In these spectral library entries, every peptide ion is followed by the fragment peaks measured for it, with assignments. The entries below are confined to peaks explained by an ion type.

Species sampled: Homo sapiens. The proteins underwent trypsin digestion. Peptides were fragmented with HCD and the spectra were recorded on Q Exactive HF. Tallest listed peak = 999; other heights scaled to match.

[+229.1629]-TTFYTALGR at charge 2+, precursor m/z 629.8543
112.0872 [109] <immonium R-NH3>
120.0810 [163] <immonium F>
136.0757 [332] <immonium Y>
158.0924 [238] <y1-NH3>
173.0921 [89] <internal-TA>
175.1190 [475] <y1>
215.1139 [184] <y2-NH3>
221.1285 [70] <internal-TF-CO>
230.1701 [999] <cleaved tag>
232.1404 [107] <y2>
249.1234 [101] <internal-TF>
303.2227 [149] <a1>
328.1977 [106] <y3-NH3>
331.2175 [210] <b1>
345.2242 [66] <y3>
416.2618 [85] <y4>
432.2654 [208] <b2>
517.3096 [93] <y5>
551.3396 [140] <a3>
561.3219 [68] <b3-H2O>
579.3340 [484] <b3>
680.3715 [111] <y6>
714.4017 [97] <a4>
742.3972 [373] <b4>
815.4497 [66] <a5>
825.4343 [214] <b5-H2O>
827.4406 [131] <y7>
843.4449 [321] <b5>
896.4711 [91] <b6-H2O>
914.4808 [206] <b6>
928.4884 [169] <y8>
Assignment confidence: very high

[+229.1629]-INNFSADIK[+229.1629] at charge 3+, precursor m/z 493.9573
120.0809 [999] <immonium F>
141.0658 [15] <internal-SA-H2O>
159.0764 [47] <internal-SA>
187.0711 [15] <internal-AD>
230.1702 [355] <cleaved tag>
274.1034 [19] <internal-SAD>
315.2588 [93] <a1>
343.2538 [184] <b1>
359.2485 [18] <y1-NH3>
376.2753 [539] <y1>
429.3017 [35] <a2>
457.2968 [311] <b2>
489.3594 [285] <y2>
543.3450 [207] <a3>
554.3148 [22] <b3-NH3>
571.3401 [539] <b3>
604.3867 [136] <y3>
675.4232 [95] <y4>
690.4131 [90] <a4>
718.4078 [66] <b4>
762.4555 [62] <y5>
787.4295 [57] <b5-H2O>
805.4401 [26] <b5>
991.5033 [26] <b7>
Assignment confidence: very high

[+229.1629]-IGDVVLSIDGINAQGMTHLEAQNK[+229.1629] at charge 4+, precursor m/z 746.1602
110.0716 [192] <immonium H>
158.0925 [47] <internal-NA-CO>
173.1286 [208] <internal-LS-CO>
183.1129 [73] <internal-LS-H2O>
186.0874 [73] <internal-NA>
201.1234 [112] <internal-LS>
223.1554 [31] <internal-HL-CO>
229.1184 [40] <internal-ID>
230.1704 [367] <cleaved tag>
239.1139 [52] <internal-TH>
251.1502 [65] <internal-HL>
285.1559 [44] <internal-GIN>
286.1398 [80] <internal-IDG>
316.1506 [51] <internal-SID>
343.2542 [66] <b1>
371.1675 [31] <internal-NAQG>
373.1719 [32] <internal-SIDG>
376.2757 [197] <y1>
490.3187 [216] <y2>
515.3029 [863] <b3>
534.8040 [65] <y7++>
586.3766 [62] <a4>
601.3506 [62] <y3-NH3>
614.3713 [945] <b4>
618.3773 [151] <y3>
679.3583 [42] <y10++>
685.4448 [119] <a5>
689.4145 [313] <y4>
713.4395 [999] <b5>
734.8751 [57] <y11-NH3++>
778.9058 [37] <y12++>
798.5281 [45] <a6>
800.4460 [51] <y5-H2O>
801.4323 [34] <y5-NH3>
818.4569 [370] <y5>
826.5236 [294] <b6>
835.9288 [31] <y13++>
895.5457 [333] <b7-H2O>
913.5568 [182] <b7>
931.5416 [268] <y6>
1068.6002 [132] <y7>
1141.6647 [52] <b9>
1169.6479 [97] <y8>
1198.6880 [84] <b10>
1357.7129 [46] <y10>
Assignment confidence: very high

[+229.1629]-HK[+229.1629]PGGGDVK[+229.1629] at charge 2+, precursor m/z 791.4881
110.0717 [50] <immonium H>
230.1703 [999] <cleaved tag>
339.2344 [64] <a1>
367.2292 [208] <b1>
376.2761 [165] <y1>
384.1518 [23] <internal-PGGGD>
455.3179 [34] <internal-K[+229.1629]P>
475.3442 [332] <y2>
554.3201 [51] <b7++>
608.3772 [88] <y8++>
647.3911 [29] <y4>
696.4924 [166] <a2>
704.4150 [43] <y5>
724.4862 [254] <b2>
761.4359 [60] <y6>
840.4746 [42] <y7-H2O>
858.4881 [526] <y7>
1107.6300 [142] <b7>
1215.7450 [71] <y8>
Assignment confidence: very high